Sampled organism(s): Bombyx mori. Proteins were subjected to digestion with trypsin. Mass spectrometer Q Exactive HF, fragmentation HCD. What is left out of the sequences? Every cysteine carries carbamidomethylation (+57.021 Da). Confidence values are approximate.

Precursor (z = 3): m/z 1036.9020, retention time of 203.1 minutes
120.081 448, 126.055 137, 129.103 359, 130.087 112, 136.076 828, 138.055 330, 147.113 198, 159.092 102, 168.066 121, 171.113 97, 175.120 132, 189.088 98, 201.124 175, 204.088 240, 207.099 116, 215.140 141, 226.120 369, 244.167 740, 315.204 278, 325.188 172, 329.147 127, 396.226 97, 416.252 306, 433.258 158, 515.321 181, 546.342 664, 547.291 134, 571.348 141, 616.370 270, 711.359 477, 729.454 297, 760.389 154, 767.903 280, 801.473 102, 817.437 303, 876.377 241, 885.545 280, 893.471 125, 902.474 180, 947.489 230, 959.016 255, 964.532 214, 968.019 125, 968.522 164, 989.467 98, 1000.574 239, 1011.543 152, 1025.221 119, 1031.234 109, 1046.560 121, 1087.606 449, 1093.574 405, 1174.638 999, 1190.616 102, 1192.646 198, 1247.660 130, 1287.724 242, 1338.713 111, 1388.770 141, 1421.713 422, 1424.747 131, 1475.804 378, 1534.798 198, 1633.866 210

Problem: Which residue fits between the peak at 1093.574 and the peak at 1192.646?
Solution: For a gap of 99.072, the match is valine (V), with residue mass 99.068.

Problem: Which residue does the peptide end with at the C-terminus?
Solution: Lysine, symbol K.

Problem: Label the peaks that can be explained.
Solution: y1 147.11 | y2 244.17 | y3 315.20 | y4 416.25 | y5 515.32 | y6 616.37 | y7 729.45 | y9 885.55 | y10 1000.57 | y11 1087.61 | y12 1174.64 | y13 1287.72 | y14 1388.77 | y15 1475.80 | y19²⁺ 959.02 | y26²⁺ 1338.71 | b3 433.26 | b4 546.34 | b7 801.47 | b8 964.53 | b9 1093.57 | b9²⁺ 547.29 | b10 1192.65 | b12 1421.71 | b12²⁺ 711.36 | b13 1534.80 | b13²⁺ 767.90 | b14 1633.87 | b14²⁺ 817.44 | b17²⁺ 968.02 | b18²⁺ 1011.54 | b22²⁺ 1190.62 | y1-H2O 129.10 | y1-NH3 130.09 | b16-H2O²⁺ 902.47 | b27-NH3²⁺ 1424.75 | ST internal 189.09 | LS internal 201.12 | TL internal 215.14 | VND internal 329.15 | Y immonium 136.08 | b17²⁺ isotope 968.52

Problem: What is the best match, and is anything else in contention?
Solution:
  RYILPTGYEVNDLVSTLSSDGVLTVTAPK: near certain, 99%

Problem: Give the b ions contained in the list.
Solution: b3, b4, b7, b8, b9, b10, b12, b13, b14, b17, b18 and b22.

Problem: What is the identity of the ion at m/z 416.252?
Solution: At m/z 416.252 the ion is y4, which denotes the last 4 residues (TAPK), charge 1+.

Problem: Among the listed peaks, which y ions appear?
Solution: y1, y2, y3, y4, y5, y6, y7, y9, y10, y11, y12, y13, y14, y15, y19 and y26.